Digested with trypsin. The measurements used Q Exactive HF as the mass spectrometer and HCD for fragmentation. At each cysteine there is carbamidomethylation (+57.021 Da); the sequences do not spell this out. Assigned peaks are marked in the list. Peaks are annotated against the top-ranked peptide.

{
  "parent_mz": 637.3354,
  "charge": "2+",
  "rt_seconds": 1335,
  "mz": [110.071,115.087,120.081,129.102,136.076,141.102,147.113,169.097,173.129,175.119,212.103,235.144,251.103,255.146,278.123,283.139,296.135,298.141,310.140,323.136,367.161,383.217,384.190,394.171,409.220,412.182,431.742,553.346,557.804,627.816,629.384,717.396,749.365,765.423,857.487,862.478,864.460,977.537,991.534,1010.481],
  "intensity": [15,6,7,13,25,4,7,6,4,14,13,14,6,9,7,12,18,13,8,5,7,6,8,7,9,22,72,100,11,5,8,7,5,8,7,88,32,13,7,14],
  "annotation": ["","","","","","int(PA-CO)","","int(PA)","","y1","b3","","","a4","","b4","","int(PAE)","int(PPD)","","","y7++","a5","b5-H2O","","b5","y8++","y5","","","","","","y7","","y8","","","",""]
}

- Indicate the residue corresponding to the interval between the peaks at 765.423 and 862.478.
  Peak-to-peak difference 97.055; matches proline (P), residue mass 97.053.

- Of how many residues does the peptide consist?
  13 residues long.

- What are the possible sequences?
  GGPAEPPDPPAIR, probability 90%